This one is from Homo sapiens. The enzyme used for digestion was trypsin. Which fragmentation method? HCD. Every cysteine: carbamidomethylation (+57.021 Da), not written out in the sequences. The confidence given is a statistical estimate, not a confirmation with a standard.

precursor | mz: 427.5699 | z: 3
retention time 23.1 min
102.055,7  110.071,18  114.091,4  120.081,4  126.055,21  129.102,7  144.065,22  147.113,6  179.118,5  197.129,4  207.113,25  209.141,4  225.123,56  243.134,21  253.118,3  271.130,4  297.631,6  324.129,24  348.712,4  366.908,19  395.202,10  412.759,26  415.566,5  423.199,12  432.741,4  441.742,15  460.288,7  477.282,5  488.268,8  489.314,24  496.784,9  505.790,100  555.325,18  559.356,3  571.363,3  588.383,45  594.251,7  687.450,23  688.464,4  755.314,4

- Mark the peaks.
  - y9++, 505.79
- y5+, 588.38
- y7++, 412.76
- internal GEH, 324.13
- y4+, 489.31
- y6+, 687.45
- a1+, 144.07
- a2+, 243.13
- Imm-H, 110.07
- y10++, 555.33
- internal VGEH, 423.20
- y9-H2O++, 496.78
- Imm-E, 102.06
- b5+, 594.25
- y1-H2O+, 129.10
- y1+, 147.11
- b5++, 297.63
- y8++, 477.28
- b2+, 271.13
- b2-H2O+, 253.12
- y5-NH3+, 571.36

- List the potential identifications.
  [Acetyl]-EVGEHVVSVRK (confidence 99%)

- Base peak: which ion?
  The m/z 505.790 peak is y9++, meaning the last 9 residues (GEHVVSVRK), charge 2+.

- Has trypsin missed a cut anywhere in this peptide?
  1, on the C-terminal side of R10.